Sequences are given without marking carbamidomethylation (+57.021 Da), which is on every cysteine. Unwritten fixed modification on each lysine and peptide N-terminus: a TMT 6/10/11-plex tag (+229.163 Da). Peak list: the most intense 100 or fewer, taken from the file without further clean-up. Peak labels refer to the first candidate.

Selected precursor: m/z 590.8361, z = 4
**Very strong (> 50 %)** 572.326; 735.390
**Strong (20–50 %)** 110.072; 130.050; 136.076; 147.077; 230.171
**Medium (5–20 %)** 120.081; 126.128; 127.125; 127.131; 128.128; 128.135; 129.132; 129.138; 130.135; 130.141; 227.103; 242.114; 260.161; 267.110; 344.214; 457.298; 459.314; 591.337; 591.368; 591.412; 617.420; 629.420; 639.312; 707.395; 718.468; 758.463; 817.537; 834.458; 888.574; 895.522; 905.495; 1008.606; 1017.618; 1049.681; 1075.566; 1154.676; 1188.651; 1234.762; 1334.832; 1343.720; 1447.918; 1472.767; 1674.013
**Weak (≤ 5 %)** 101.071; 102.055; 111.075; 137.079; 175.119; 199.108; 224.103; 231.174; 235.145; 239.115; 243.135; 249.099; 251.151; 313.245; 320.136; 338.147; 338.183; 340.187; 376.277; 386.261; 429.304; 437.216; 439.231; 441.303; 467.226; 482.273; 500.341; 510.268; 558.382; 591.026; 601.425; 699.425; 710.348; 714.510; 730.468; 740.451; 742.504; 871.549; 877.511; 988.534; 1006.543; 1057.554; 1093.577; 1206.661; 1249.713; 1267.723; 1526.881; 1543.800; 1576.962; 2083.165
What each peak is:
101.071: Q immonium
102.055: E immonium
110.072: H immonium
111.075: H immonium 13C
126.128: reporter ion
127.125: reporter ion
127.131: reporter ion
128.128: reporter ion
128.135: reporter ion
129.132: reporter ion
129.138: reporter ion
130.135: reporter ion
130.141: reporter ion
136.076: Y immonium
137.079: Y immonium 13C
147.077: y1
230.171: tag ion
231.174: tag ion 13C
239.115: internal HE-CO
243.135: y2-NH3
249.099: internal HE-H2O
251.151: internal IH
260.161: y2
267.110: internal HE
320.136: internal HEA-H2O
338.147: internal HEA
338.183: internal SIH
344.214: b1
429.304: a2
437.216: internal HEAV
439.231: internal TSIH
441.303: internal TK-H2O
457.298: b2
459.314: internal TK
467.226: internal SIHE
558.382: internal VTK
572.326: b3
617.420: y3
629.420: internal AVTK
707.395: a4
718.468: y4
735.390: b4
817.537: y5
834.458: b5
871.549: y6-NH3
888.574: y6
905.495: b6
988.534: b7-H2O
1006.543: b7
1017.618: y7
1075.566: b8-H2O
1093.577: b8
1154.676: y8
1188.651: b9-H2O
1206.661: b9
1343.720: b10
1472.767: b11
1526.881: y12
1543.800: b12
2083.165: b15-H2O
Possible sequences:
* NLDYVATSIHEAVTKIQ (99%)
Modifications: only the fixed ones
Molecular formula: C100[13C]8H176N24[15N]2O32
Calculated monoisotopic mass: 2359.3153 Da
Matched intensity: 76%
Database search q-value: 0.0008
Protein: Aspartate aminotransferase, cytoplasmic (GOT1, P17174)
Location: 397-413
Species: Homo sapiens
Order not fixed by the main ion series: none

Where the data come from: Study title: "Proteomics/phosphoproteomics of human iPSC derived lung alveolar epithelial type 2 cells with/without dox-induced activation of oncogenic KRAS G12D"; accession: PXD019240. This sample is of Homo sapiens origin. Sample conditions: strain: iPSC line with NKX2-1 GFP and SFTPC tdTomato reporters; material: iPSC-derived alveolar epithelial type 2 cells; genotype: doxycycline-inducible KRAS G12D in AAVS1; extract: whole proteome; tmt mix: doxycycline vs vehicle. Digestion of the proteins employed trypsin. The peptides were measured on Q Exactive HF-X. Fragments with a clear isotope pattern were recalculated as singly charged ions.